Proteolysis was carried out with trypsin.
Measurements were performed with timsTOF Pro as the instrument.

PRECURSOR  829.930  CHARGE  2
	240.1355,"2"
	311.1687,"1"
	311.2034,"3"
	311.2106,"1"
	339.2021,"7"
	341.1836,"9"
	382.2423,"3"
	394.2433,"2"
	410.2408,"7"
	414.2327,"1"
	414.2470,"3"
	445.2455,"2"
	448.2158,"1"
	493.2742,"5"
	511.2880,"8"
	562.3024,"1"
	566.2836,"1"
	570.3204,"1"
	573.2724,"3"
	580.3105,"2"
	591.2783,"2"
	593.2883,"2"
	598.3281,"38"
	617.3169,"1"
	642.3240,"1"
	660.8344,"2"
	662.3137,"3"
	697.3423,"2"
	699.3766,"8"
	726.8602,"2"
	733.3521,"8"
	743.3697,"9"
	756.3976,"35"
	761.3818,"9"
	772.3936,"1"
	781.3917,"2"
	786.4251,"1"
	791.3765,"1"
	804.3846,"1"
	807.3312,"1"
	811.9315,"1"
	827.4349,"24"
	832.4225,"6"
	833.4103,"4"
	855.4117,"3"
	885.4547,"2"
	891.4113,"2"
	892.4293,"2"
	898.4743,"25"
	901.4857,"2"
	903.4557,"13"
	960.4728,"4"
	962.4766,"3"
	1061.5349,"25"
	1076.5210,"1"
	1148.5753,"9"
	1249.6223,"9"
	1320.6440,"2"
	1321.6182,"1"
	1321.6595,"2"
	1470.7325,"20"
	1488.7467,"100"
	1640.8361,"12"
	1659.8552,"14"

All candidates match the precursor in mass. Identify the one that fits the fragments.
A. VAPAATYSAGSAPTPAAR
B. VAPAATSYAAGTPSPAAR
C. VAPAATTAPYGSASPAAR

B
Matching the b and y ions to the spectrum gives 13 for A, 19 for B and 9 for C.

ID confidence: 99%
Fragment assignments: 414.2470 is y(4), 699.3766 is y(7) +TPS, 756.3976 is y(8) +G, 827.4349 is y(9) +A, 898.4743 is y(10) +A, 1148.5753 is y(12) +SY, 1249.6223 is y(13) +T, 1320.6440 is y(14) +A, 660.8344 is y(14)^2, 1488.7467 is y(16) +PA, 339.2021 is b(4), 410.2408 is b(5) +A, 511.2880 is b(6) +T, 598.3281 is b(7) +S, 761.3818 is b(8) +Y, 832.4225 is b(9) +A, 903.4557 is b(10) +A, 960.4728 is b(11) +G, 1061.5349 is b(12) +T, 566.2836 is y(12)-NH3^2, 1470.7325 is y(16)-H2O, 493.2742 is b(6)-H2O, 580.3105 is b(7)-H2O, 743.3697 is b(8)-H2O, 885.4547 is b(10)-H2O, 311.2106 is a(4), 382.2423 is a(5), 240.1355 is internal APA, 341.1836 is internal PAAT, 591.2783 is internal PAATSY